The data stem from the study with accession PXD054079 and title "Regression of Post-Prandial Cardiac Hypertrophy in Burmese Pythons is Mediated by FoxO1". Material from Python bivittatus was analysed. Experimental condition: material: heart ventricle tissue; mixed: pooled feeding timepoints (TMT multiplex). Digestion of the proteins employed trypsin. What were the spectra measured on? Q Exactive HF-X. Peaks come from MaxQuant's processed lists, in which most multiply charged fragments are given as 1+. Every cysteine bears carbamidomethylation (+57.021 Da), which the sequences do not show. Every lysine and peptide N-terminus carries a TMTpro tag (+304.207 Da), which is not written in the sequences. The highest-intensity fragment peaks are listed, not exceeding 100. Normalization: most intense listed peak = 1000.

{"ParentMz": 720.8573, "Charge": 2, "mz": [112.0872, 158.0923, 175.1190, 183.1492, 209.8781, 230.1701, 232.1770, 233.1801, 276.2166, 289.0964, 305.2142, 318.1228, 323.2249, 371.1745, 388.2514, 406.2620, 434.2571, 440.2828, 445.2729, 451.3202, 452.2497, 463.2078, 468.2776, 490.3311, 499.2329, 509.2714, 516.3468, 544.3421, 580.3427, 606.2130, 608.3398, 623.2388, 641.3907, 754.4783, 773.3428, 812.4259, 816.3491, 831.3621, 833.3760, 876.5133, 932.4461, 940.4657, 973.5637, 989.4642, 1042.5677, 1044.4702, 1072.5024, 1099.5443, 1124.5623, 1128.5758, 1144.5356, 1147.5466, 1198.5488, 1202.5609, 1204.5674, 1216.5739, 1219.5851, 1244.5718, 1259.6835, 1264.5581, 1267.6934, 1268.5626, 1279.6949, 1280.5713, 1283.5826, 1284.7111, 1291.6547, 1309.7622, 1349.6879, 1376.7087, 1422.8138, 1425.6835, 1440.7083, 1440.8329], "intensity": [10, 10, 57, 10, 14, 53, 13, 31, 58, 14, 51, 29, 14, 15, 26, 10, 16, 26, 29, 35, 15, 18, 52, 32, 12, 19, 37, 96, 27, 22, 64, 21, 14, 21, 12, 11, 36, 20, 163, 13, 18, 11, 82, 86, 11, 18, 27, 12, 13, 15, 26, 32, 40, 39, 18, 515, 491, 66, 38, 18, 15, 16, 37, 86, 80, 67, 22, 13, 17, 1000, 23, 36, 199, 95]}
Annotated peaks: 175.12 is y1 +R, 463.21 is y4 +GAC, 623.24 is y5 +C, 833.38 is y7 +PI, 932.45 is y8 +V, 989.46 is y9 +G, 452.25 is b1 +M(+15.99), 509.27 is b2 +G, 608.34 is b3 +V, 158.09 is y1-NH3, 318.12 is y2-NH3, 606.21 is y5-NH3, 816.35 is y7-NH3, 445.27 is b2-CH4SO, 544.34 is b3-CH4SO, 641.39 is b4-CH4SO, 754.48 is b5-CH4SO, 1042.57 is b8-CH4SO, 580.34 is a3, 1440.71 is prec, 112.09 is Imm-R-NH3, 305.21 is whole tag
Proposed sequence: M(+15.99)GVPICGACR
Posterior probability: 0.90
Mods: oxidation on M1
Formula: C52[13C]7H102N16[15N]2O17S3
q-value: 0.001